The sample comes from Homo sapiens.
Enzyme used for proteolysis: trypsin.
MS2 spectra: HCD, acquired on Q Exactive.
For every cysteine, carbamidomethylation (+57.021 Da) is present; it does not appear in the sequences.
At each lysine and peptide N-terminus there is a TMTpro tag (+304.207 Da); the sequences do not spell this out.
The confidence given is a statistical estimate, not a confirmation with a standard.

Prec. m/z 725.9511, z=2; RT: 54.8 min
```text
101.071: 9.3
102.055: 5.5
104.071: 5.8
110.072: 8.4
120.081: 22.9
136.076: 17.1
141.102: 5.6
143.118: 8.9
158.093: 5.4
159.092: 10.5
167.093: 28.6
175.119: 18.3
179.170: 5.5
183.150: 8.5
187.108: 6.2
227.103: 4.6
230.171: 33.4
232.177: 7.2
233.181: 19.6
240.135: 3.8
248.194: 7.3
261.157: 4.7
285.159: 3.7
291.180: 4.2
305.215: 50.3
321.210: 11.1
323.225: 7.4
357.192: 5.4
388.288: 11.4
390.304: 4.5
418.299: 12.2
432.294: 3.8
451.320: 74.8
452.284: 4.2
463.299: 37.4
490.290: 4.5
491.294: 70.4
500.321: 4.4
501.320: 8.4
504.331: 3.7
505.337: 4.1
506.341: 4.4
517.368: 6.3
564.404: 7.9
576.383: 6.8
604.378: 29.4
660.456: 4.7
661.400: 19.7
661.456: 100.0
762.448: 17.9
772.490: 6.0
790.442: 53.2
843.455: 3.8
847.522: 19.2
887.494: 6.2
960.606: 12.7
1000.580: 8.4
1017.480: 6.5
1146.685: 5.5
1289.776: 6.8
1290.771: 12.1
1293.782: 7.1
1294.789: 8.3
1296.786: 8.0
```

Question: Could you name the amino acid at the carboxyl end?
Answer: Lysine [K].

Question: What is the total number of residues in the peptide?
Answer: A total of 7 residues.

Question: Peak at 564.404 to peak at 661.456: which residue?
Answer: Peak-to-peak difference 97.052; matches proline (P), residue mass 97.053.

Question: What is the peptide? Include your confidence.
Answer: WLGEPIK, 99%

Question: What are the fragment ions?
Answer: 451.320 is y1+ | 564.404 is y2+ | 661.456 is y3+ | 847.522 is y5+ | 960.606 is y6+ | 491.294 is b1+ | 604.378 is b2+ | 661.400 is b3+ | 790.442 is b4+ | 887.494 is b5+ | 1000.580 is b6+ | 772.490 is y4-H2O+ | 463.299 is a1+ | 576.383 is a2+ | 762.448 is a4+ | 227.103 is EP internal | 102.055 is E immonium | 159.092 is W immonium | 305.215 is whole tag

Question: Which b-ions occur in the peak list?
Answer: b1, b2, b3, b4, b5 and b6.

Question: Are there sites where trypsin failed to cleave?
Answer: Zero missed sites.

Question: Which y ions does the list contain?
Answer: y1, y2, y3, y5 and y6.